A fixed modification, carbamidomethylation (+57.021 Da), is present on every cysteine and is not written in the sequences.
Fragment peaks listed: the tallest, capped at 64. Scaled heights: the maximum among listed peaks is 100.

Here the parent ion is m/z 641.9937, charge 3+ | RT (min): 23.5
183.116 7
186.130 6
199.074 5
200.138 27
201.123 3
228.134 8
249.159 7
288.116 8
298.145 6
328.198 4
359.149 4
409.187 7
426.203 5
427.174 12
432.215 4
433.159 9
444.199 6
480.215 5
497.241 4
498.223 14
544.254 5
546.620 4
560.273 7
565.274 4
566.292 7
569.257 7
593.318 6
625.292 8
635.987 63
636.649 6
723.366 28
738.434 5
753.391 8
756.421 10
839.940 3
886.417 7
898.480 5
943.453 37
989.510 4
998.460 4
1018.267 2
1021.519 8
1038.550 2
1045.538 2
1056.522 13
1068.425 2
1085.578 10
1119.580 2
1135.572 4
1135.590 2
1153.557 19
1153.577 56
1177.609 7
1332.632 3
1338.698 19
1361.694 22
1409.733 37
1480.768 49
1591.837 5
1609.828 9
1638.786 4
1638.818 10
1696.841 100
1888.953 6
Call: QVSEAAGKPLGYGTAEFAK [almost certain]
Mods: none
Precursor mass error: -7.5 ppm
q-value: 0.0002
Residues the ladder does not order: G7-K8, G13-E16, F17-K19
Labelled peaks: 183.116 y3 2+, 200.138 a2, 201.123 y2-NH3, 228.134 b2, 288.116 int. SEA, 298.145 b3-NH3, 328.198 int. AAGK, 359.149 int. SEAA, 426.203 b4-H2O, 427.174 b4-NH3, 444.199 b4, 497.241 b5-H2O, 498.223 b5-NH3, 566.292 y17 3+, 569.257 b6-NH3, 625.292 b7-H2O, 635.987 parent-H2O 3+, 723.366 y7, 753.391 b8-H2O, 839.940 y17-H2O 2+, 886.417 y8, 898.480 y18 2+, 943.453 y9, 1021.519 b11-NH3, 1038.550 b11, 1056.522 y10, 1135.572 y11-H2O, 1153.577 y11, 1338.698 y13, 1409.733 y14, 1480.768 y15, 1591.837 y16-H2O, 1609.828 y16, 1696.841 y17

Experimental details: Species: Klebsiella pneumoniae subsp. pneumoniae KP5-1. Cleavage enzyme: trypsin. MS/MS acquired on TripleTOF 5600.